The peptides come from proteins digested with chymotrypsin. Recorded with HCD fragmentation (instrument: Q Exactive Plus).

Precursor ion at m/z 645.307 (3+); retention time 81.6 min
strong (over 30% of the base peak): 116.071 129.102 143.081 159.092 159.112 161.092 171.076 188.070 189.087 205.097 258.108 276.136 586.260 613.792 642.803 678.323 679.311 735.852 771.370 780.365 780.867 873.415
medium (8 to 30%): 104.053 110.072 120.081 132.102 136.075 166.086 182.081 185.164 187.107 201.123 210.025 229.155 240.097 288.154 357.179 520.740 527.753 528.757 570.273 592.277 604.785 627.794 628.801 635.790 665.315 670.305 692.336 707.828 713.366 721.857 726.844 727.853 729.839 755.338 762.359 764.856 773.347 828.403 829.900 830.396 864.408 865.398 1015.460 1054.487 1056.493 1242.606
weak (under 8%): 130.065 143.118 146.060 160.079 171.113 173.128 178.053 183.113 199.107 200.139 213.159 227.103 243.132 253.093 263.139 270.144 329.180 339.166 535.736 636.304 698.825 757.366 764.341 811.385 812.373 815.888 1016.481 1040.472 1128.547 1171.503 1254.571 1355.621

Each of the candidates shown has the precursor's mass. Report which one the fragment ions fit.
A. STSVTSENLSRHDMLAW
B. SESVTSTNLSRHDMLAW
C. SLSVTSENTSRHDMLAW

The answer is STSVTSENLSRHDMLAW, option A.

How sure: 99%
Annotation:
m/z 205.097: y1
m/z 161.092: a2
m/z 189.087: b2
m/z 258.108: b3-H2O
m/z 771.370: y13-H2O(2+)
m/z 780.867: y13(2+) isotope
m/z 171.076: b2-H2O
m/z 873.415: y15(2+)
m/z 276.136: y2
m/z 780.365: y13(2+)
m/z 159.092: imm(W)
m/z 830.396: b15(2+) isotope
m/z 829.900: b15(2+)
m/z 707.828: b13(2+)
m/z 773.347: b14(2+)
m/z 110.072: imm(H)
m/z 729.839: y12(2+)
m/z 1015.460: y8
m/z 1242.606: y10
m/z 357.179: b4-H2O
m/z 288.154: int(TSV)
m/z 865.398: b16(2+)
m/z 104.053: imm(M)
m/z 864.408: y15-H2O(2+)
m/z 270.144: int(TSV-H2O)
m/z 764.341: b14-H2O(2+)
m/z 1128.547: y9
m/z 698.825: b13-H2O(2+)